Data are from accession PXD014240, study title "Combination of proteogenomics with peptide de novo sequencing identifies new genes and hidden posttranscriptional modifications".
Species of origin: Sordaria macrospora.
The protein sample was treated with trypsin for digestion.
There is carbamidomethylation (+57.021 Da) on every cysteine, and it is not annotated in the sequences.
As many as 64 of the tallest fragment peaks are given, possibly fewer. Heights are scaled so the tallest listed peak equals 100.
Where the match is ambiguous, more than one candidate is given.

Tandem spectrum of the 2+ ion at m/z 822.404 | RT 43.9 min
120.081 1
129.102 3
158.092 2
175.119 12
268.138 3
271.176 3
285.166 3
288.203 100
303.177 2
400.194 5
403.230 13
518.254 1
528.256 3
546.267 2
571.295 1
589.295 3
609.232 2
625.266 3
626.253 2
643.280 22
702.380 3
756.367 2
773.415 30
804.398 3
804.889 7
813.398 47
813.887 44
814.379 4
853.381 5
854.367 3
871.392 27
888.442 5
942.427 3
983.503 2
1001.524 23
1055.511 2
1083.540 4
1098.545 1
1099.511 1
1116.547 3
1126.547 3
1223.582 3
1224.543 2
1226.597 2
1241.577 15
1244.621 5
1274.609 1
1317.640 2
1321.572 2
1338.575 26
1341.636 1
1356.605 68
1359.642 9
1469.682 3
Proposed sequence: QRDQDLDALADDIR (firm)
Mods: none; Elemental formula: C66H110N22O27; Theoretical neutral mass: 1642.7911 Da; Matched intensity: 88%; Protein match: Hsp70 protein (SMACR_08182, A0A8S8ZNT1); Position in protein: 131-144; Neutral mass: 1642.793 Da; Order not fixed by the main ion series: Q1-R2
Assigned peaks:
  158.092 y1-NH3
  175.119 y1
  268.138 b2-NH3
  271.176 y2-NH3
  285.166 b2
  288.203 y2
  400.194 b3
  403.230 y3
  518.254 y4
  528.256 b4
  589.295 y5
  625.266 b5-H2O
  626.253 b5-NH3
  643.280 b5
  702.380 y6
  756.367 b6
  773.415 y7
  813.398 p-H2O(2+)
  813.887 p-NH3(2+)
  853.381 b7-H2O
  854.367 b7-NH3
  871.392 b7
  888.442 y8
  942.427 b8
  1001.524 y9
  1055.511 b9
  1098.545 y10-H2O
  1116.547 y10
  1126.547 b10
  1224.543 b11-NH3
  1226.597 y11-H2O
  1241.577 b11
  1244.621 y11
  1341.636 y12-H2O
  1356.605 b12
  1359.642 y12
  1469.682 b13